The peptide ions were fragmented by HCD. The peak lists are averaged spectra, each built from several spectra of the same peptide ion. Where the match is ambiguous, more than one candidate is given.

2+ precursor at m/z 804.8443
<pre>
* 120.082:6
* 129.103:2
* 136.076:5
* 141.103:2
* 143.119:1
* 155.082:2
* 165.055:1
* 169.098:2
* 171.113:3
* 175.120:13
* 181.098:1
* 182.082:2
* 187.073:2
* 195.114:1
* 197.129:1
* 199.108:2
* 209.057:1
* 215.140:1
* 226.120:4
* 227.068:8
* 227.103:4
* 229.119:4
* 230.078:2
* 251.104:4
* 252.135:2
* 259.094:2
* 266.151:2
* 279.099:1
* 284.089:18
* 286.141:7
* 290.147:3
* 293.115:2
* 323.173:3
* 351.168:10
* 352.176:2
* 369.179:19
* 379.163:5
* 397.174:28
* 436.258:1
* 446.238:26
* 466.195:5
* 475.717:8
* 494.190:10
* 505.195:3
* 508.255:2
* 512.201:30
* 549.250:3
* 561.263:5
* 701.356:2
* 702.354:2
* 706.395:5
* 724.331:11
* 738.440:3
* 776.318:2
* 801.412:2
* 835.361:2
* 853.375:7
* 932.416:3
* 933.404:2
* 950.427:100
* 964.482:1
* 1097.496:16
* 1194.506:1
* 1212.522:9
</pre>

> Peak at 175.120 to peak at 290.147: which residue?
It works out to 115.027, which fits aspartate (D) (residue mass 115.027).

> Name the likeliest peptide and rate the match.
E(pyro)DGLDFPEYDGVDR [very high, 99%]

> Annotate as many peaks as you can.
[(950.427, "y8"), (512.201, "b5"), (397.174, "b4"), (446.238, "y4"), (369.179, "a4"), (284.089, "b3"), (1097.496, "y9"), (175.120, "y1"), (724.331, "y6"), (494.190, "b5-H2O"), (1212.522, "y10"), (227.068, "b2"), (475.717, "y8++"), (286.141, "int DGL"), (853.375, "y7"), (120.082, "imm(F)"), (136.076, "imm(Y)"), (561.263, "y5"), (379.163, "b4-H2O"), (227.103, "int PE"), (251.104, "int YD-CO"), (229.119, "int LD"), (549.250, "y9++"), (505.195, "int PEYD"), (932.416, "y8-H2O"), (171.113, "int GL"), (290.147, "y2"), (933.404, "y8-NH3"), (199.108, "int PE-CO"), (835.361, "y7-H2O"), (293.115, "int EY"), (209.057, "b2-H2O"), (143.119, "int GL-CO"), (1194.506, "y10-H2O"), (279.099, "int YD")]

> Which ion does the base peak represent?
Identity of m/z 950.427: y8 - the last 8 residues (PEYDGVDR), charge 1+.

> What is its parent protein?
Calsequestrin-1 (Casq1, O09165), residues 35 to 48.

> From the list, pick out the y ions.
y1, y2, y4, y5, y6, y7, y8, y9 and y10.